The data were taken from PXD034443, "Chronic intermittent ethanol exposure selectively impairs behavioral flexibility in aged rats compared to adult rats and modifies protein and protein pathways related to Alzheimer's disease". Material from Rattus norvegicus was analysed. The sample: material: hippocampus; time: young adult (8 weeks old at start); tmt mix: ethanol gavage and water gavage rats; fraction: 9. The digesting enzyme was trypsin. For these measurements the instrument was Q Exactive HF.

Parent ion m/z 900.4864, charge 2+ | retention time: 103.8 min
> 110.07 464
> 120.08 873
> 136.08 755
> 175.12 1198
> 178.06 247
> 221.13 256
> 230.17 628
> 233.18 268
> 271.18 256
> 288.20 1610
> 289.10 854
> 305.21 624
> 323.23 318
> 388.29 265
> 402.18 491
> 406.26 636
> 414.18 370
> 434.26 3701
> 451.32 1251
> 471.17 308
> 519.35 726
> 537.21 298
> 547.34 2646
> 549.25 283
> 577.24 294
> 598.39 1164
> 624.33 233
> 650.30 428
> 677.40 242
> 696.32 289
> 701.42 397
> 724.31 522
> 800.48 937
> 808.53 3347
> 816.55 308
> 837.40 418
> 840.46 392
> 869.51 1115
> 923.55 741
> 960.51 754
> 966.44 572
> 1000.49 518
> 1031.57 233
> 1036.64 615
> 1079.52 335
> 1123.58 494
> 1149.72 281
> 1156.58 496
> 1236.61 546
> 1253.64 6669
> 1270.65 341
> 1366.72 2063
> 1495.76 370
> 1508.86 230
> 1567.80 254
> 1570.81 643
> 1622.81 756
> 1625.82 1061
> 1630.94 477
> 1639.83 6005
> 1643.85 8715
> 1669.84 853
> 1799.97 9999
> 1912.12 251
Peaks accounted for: 120.08 = immonium F, 136.08 = immonium Y, 175.12 = y1, 271.18 = y2-NH3, 288.20 = y2, 305.21 = cleaved tag, 406.26 = a1, 414.18 = internal PGVC(+57.02), 434.26 = b1, 471.17 = internal C(+57.02)YF, 519.35 = a2, 547.34 = b2, 577.24 = internal PGVC(+57.02)Y, 677.40 = y5, 701.42 = b4, 724.31 = internal PGVC(+57.02)YF, 800.48 = b5, 840.46 = y6, 960.51 = b6, 1000.49 = y7, 1123.58 = b7, 1156.58 = y9, 1236.61 = y10-NH3, 1253.64 = y10, 1270.65 = b8, 1366.72 = y11, 1799.97 = precursor
Call: (+304.21)-EIPGVC(+57.02)YFLELR 0.99
Chemical formula: C77[13C]7H131N17[15N]2O22S | Monoisotopic mass: 1798.9612 Da | Error: -1.7 ppm | Bond coverage: 10 of 11 | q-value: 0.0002 | Organism: Rattus norvegicus | Precursor neutral mass: 1798.958 Da